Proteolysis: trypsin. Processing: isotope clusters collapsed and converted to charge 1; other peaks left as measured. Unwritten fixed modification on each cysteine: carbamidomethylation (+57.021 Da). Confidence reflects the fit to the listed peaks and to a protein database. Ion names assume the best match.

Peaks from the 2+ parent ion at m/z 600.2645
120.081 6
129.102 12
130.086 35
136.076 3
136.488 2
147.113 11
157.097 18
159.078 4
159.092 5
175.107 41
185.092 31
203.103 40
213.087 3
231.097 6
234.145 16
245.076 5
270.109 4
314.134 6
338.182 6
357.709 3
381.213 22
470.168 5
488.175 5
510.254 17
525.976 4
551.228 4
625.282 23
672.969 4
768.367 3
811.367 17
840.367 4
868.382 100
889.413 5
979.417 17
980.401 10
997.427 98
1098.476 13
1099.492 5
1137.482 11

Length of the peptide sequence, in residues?
Length: 10 residues.

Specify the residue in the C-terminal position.
K, lysine.

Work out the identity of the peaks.
ion	m/z
y7	868.38
y8	997.43
a2	175.11
b2	203.10
y1-NH3	130.09
b2-H2O	185.09
y5	625.28
y3	381.21
y6	811.37
y8-H2O	979.42
y4	510.25
y2	234.15
y9	1098.48
y1-H2O	129.10
y1	147.11
y8-NH3	980.40
b3-H2O	314.13
Imm-F	120.08
internal-TE	231.10
internal-DE	245.08
internal-EGWD	488.18
Imm-W	159.09
internal-TE-H2O	213.09

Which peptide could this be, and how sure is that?
TTEGWDEFSK 0.99

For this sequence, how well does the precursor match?
Error +0.2 ppm vs. calculated m/z 600.2644.

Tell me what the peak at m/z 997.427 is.
m/z 997.427 represents y8, namely the last 8 residues (EGWDEFSK), charge 1+.

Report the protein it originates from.
Uncharacterized protein LOC118282435 (LOC118282435, A0A9R0E1I0, Spodoptera frugiperda), residues 672 to 681 (other genes whose proteins hold it: 2).